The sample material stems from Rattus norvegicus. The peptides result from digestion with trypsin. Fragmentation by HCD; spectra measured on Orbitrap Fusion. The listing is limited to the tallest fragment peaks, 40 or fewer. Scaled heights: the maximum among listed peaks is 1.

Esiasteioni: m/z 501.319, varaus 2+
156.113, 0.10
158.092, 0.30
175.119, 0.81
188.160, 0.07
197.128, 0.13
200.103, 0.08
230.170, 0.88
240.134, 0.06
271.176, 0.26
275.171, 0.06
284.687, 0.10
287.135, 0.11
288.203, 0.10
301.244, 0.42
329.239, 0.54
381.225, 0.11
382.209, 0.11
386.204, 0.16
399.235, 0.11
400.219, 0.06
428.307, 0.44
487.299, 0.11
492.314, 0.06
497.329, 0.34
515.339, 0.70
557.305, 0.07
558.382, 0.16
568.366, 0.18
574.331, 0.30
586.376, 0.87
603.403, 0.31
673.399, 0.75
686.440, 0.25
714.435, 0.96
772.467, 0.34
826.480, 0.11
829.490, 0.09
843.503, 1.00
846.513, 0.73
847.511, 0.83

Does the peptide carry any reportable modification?
Yes. Present: a TMT 6/10/11-plex tag on the N-terminus.

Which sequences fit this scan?
[TMT6plex]-VVSAQIR
Assignment confidence: 0.98

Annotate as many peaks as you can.
y1-NH3 = 158.09, y1 = 175.12, internal AQ = 200.10, intact tag = 230.17, y2-NH3 = 271.18, internal SAQ = 287.14, y2 = 288.20, a1 = 301.24, b1 = 329.24, internal VSAQ = 386.20, y3-NH3 = 399.24, internal SAQI = 400.22, b2 = 428.31, y4 = 487.30, precursor-H2O(2+) = 492.31, b3-H2O = 497.33, b3 = 515.34, y5-NH3 = 557.31, a4 = 558.38, b4-H2O = 568.37, y5 = 574.33, b4 = 586.38, y6 = 673.40, a5 = 686.44, b5 = 714.44

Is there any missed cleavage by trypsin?
It has none.

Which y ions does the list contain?
y1, y2, y4, y5 and y6.

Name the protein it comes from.
C-1-tetrahydrofolate synthase, cytoplasmic (Mthfd1, P27653), residues 11 to 17.